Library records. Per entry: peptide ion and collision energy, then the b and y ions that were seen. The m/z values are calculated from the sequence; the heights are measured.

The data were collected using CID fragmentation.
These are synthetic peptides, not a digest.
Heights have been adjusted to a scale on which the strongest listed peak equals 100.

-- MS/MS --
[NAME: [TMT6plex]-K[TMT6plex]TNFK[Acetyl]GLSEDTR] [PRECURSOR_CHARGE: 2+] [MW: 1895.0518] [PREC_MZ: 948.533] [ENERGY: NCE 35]
m/e  Relative intensity [%]  annotation
1620.900  100  b(10)
276.167  26  y(2)
587.428  18  b(1)
810.953  17  b(10)(2+)
1309.638  16  y(11)
777.374  13  y(7)
802.519  12  b(3)
1119.693  12  b(5)
861.477  9  b(11)(2+)
645.403  8  b(7)(2+)
1289.798  8  b(7)
1721.947  8  b(11)
588.861  7  b(6)(2+)
688.476  7  b(2)
1505.873  7  b(9)
1176.714  6  b(6)
1208.591  6  y(10)
1094.548  5  y(9)
607.268  4  y(5)
753.440  4  b(9)(2+)
391.194  3  y(3)
720.352  3  y(6)
1376.830  3  b(8)
520.236  1  y(4)
655.323  1  y(11)(2+)

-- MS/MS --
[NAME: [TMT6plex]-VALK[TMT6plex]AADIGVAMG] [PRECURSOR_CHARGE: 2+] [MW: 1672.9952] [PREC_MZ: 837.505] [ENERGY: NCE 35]
m/e  Relative intensity [%]  annotation
734.469  100  b(11)(2+)
698.950  59  b(10)(2+)
564.363  52  b(7)(2+)
799.989  45  b(12)(2+)
649.416  36  b(9)(2+)
620.905  16  b(8)(2+)
506.850  5  b(6)(2+)
1127.719  5  b(7)
400.276  3  b(2)
673.389  3  y(12)(2+)
1012.692  3  b(6)
329.239  2  b(1)
662.318  2  y(7)
804.392  2  y(9)
870.618  2  b(4)
941.655  2  b(5)
1161.650  2  y(10)
1240.803  2  b(8)
1274.734  2  y(11)
1345.771  2  y(12)
513.360  1  b(3)
547.291  1  y(6)
637.871  1  y(11)(2+)
1297.824  1  b(9)

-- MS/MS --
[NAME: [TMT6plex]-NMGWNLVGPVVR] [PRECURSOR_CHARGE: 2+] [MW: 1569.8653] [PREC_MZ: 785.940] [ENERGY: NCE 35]
m/e  Relative intensity [%]  annotation
1044.550  100  b(7)
527.330  71  y(5)
945.481  63  b(6)
1096.626  58  y(10)
344.213  43  b(1)
626.398  38  y(6)
832.397  37  b(5)
1101.571  37  b(8)
1227.667  37  y(11)
853.525  34  y(8)
475.254  31  b(2)
532.275  29  b(3)
1396.761  28  b(11)
718.354  21  b(4)
1039.605  21  y(9)
739.482  20  y(7)
470.309  14  y(4)
1297.693  14  b(10)
274.187  3  y(2)

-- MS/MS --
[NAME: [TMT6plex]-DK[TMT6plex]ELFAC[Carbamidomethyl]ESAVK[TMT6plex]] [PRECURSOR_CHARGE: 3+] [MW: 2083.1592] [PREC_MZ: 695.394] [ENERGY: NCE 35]
m/e  Relative intensity [%]  annotation
546.381  100  y(3)
376.276  74  y(1)
769.900  72  b(9)(2+)
633.413  69  y(4)
661.863  63  b(7)(2+)
805.418  62  b(10)(2+)
581.847  56  b(6)(2+)
726.384  53  b(8)(2+)
475.344  43  y(2)
854.953  40  b(11)(2+)
345.197  36  b(1)
762.456  36  y(5)
416.252  33  b(3)(2+)
870.492  32  y(11)(2+)
472.794  31  b(4)(2+)
922.487  27  y(6)
993.524  24  y(7)
944.582  18  b(4)
1140.592  10  y(8)
1162.687  10  b(6)
831.498  9  b(3)
1091.650  9  b(5)
702.455  8  b(2)
273.694  6  y(3)(2+)
1253.676  5  y(9)
351.731  3  b(2)(2+)
461.747  2  y(6)(2+)
497.265  2  y(7)(2+)
627.342  1  y(9)(2+)
1322.718  1  b(7)
1382.719  1  y(10)
1451.760  1  b(8)
1708.898  1  b(11)

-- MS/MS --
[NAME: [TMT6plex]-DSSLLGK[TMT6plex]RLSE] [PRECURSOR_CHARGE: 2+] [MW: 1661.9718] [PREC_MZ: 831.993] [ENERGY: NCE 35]
m/e  Relative intensity [%]  annotation
659.898  100  y(10)(2+)
758.467  26  b(10)(2+)
345.197  12  b(1)
658.409  11  b(8)(2+)
1318.789  11  y(10)
745.429  9  b(5)
918.557  9  y(6)
802.451  8  b(6)
632.345  5  b(4)
714.951  4  b(9)(2+)
1031.641  4  y(7)
519.261  3  b(3)
572.866  3  y(8)(2+)
432.229  2  b(2)
580.358  2  b(7)(2+)
616.382  2  y(9)(2+)
861.536  2  y(5)
1144.725  2  y(8)
1159.709  2  b(7)
1231.757  2  y(9)
459.782  1  y(6)(2+)
504.278  1  y(4)
516.324  1  y(7)(2+)

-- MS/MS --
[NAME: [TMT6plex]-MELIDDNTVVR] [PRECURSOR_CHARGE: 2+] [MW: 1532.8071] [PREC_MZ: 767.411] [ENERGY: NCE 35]
m/e  Relative intensity [%]  annotation
588.346  100  y(5)
946.475  81  b(6)
703.373  77  y(6)
831.448  75  b(5)
490.253  33  b(2)
1044.568  26  y(9)
603.337  25  b(3)
716.421  22  b(4)
931.484  18  y(8)
1173.611  18  y(10)
818.400  16  y(7)
1359.703  14  b(10)
361.211  13  b(1)
1161.566  8  b(8)
1260.634  8  b(9)
1060.518  5  b(7)
474.303  2  y(4)
274.187  1  y(2)
373.256  1  y(3)

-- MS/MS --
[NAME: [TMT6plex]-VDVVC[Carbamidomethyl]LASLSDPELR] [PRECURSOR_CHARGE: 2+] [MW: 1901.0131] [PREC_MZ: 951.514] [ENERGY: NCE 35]
m/e  Relative intensity [%]  annotation
1388.729  100  b(11)
514.298  84  y(4)
444.266  18  b(2)
986.554  14  b(7)
1458.762  13  y(13)
288.203  11  y(2)
1260.625  10  y(11)
642.402  9  b(4)
915.517  9  b(6)
987.511  9  y(9)
1359.694  9  y(12)
543.334  8  b(3)
802.433  8  b(5)
916.473  8  y(8)
1573.789  7  y(14)
1073.586  6  b(8)
1186.670  5  b(9)
1273.702  5  b(10)
1614.825  5  b(13)
1100.595  4  y(10)
716.357  3  y(6)
329.239  2  b(1)
829.441  2  y(7)
1727.909  2  b(14)
629.325  1  y(5)

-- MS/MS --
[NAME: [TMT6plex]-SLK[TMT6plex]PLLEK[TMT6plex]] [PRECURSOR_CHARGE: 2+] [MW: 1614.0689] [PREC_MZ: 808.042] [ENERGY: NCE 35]
m/e  Relative intensity [%]  annotation
828.539  100  y(5)
787.544  93  b(3)
1239.808  33  b(7)
376.276  29  y(1)
649.944  21  y(7)(2+)
731.486  19  y(4)
1110.765  16  b(6)
618.402  15  y(3)
505.318  14  y(2)
1185.797  13  y(6)
620.407  12  b(7)(2+)
997.681  12  b(5)
593.402  10  y(6)(2+)
317.202  7  b(1)
430.286  6  b(2)
1298.881  5  y(7)
499.344  3  b(5)(2+)
555.886  3  b(6)(2+)
884.597  2  b(4)

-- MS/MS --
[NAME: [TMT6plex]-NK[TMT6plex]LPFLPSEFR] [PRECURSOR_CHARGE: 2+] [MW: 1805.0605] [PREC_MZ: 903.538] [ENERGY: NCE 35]
m/e  Relative intensity [%]  annotation
992.520  100  y(8)
814.555  82  b(3)
701.471  58  b(2)
1171.760  55  b(6)
635.315  43  y(5)
322.187  29  y(2)
1058.676  29  b(5)
1484.888  29  b(9)
1105.604  27  y(9)
586.384  23  b(6)(2+)
529.842  18  b(5)(2+)
816.482  18  b(10)(2+)
742.948  15  b(9)(2+)
731.935  14  y(10)(2+)
748.399  12  y(6)
1631.956  11  b(10)
1462.862  7  y(10)
344.213  4  b(1)
678.426  4  b(8)(2+)
451.230  2  y(3)
538.262  2  y(4)
1355.845  2  b(8)
911.608  1  b(4)

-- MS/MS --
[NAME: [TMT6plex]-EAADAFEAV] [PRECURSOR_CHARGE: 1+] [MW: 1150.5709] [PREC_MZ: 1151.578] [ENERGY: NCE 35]
m/e  Relative intensity [%]  annotation
963.462  100  b(7)
616.314  80  b(4)
1034.499  78  b(8)
834.419  47  b(6)
687.351  41  b(5)
501.287  10  b(3)
430.250  8  b(2)
359.213  6  b(1)